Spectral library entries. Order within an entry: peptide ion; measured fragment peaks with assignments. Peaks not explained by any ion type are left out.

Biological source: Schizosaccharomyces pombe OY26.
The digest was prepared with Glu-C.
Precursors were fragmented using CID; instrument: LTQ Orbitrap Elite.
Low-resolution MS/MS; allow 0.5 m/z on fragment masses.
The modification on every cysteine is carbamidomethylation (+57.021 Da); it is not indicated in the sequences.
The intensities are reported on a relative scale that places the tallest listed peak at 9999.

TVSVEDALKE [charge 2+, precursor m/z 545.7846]
173.03 (1794) "a2", 201.00 (1465) "b2", 276.06 (723) "y2", 369.16 (331) "b4-H2O", 389.35 (189) "y3", 460.31 (295) "y4"
498.24 (292) "b5-H2O", 575.28 (778) "y5", 684.29 (251) "b7-H2O", 686.28 (240) "y6-H2O", 797.32 (1286) "b8-H2O", 798.35 (264) "b8-H2O isotope"
803.52 (541) "y7", 815.43 (680) "b8", 816.56 (197) "b8 isotope", 872.42 (390) "y8-H2O", 890.41 (9999) "y8", 891.41 (1505) "y8 isotope"
943.48 (1050) "b9", 944.47 (444) "b9 isotope"
Certainty: 0.99

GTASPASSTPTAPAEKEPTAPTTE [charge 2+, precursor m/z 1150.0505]
447.13 (2171) "y4", 448.13 (518) "y4 isotope", 518.30 (586) "y5", 716.21 (1830) "y7", 717.39 (569) "y7 isotope", 742.27 (698) "b9-H2O"
845.31 (338) "y8", 973.59 (1294) "y9", 974.52 (407) "y9 isotope", 992.21 (1660) "y20^2", 1011.47 (1449) "b12-H2O", 1012.49 (808) "b12-H2O isotope"
1029.42 (729) "b12", 1030.48 (355) "b12 isotope", 1035.67 (595) "y21^2", 1102.57 (595) "y10", 1252.63 (413) "y12-H2O", 1253.48 (403) "y12-H2O isotope"
1270.59 (9999) "y12", 1271.63 (5405) "y12 isotope", 1341.64 (1062) "y13", 1342.64 (490) "y13 isotope", 1521.75 (622) "y15-H2O", 1539.75 (7431) "y15"
1540.79 (5146) "y15 isotope", 1565.72 (449) "b17-H2O", 1583.76 (1672) "b17", 1584.76 (1055) "b17 isotope", 1623.80 (327) "y16-NH3", 1640.82 (937) "y16"
1641.82 (983) "y16 isotope", 1727.83 (721) "y17", 1728.88 (606) "y17 isotope", 1834.99 (378) "b20-H2O", 1852.91 (3755) "b20", 1853.95 (3933) "b20 isotope"
1983.00 (317) "y20"
Certainty: 0.99

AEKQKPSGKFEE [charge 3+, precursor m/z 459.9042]
148.04 (1006) "y1", 173.07 (1410) "a2", 201.02 (1267) "b2", 259.09 (513) "y2-H2O", 277.12 (474) "y2", 397.36 (4931) "y7^2"
525.25 (836) "y9^2", 551.40 (494) "b10^2", 585.30 (859) "b5", 589.48 (9999) "y10^2", 609.30 (1052) "y5", 616.06 (2267) "b11^2"
654.16 (1108) "y11^2", 696.37 (1477) "y6", 697.39 (444) "y6 isotope", 793.33 (2110) "y7", 794.32 (1050) "y7 isotope"
Certainty: 0.99

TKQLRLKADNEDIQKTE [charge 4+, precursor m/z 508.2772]
249.12 (576) "y2", 377.20 (940) "y3", 433.61 (1599) "b11^3", 470.48 (1054) "b8^2", 471.88 (9999) "b12^3", 528.17 (1561) "b9^2"
601.47 (1194) "y5-NH3 or y15^3", 618.42 (1631) "y5", 619.42 (624) "y5 isotope", 649.65 (1725) "b11^2", 733.44 (1424) "y6", 734.45 (593) "y6 isotope"
Certainty: 0.99

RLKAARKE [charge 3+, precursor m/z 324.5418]
129.09 (9523) "a1", 148.07 (9999) "y1", 242.21 (3158) "a2", 381.27 (1537) "b3-NH3", 398.36 (8657) "b3", 399.32 (2540) "b3 isotope"
412.94 (4371) "b7^2"
Certainty: 0.90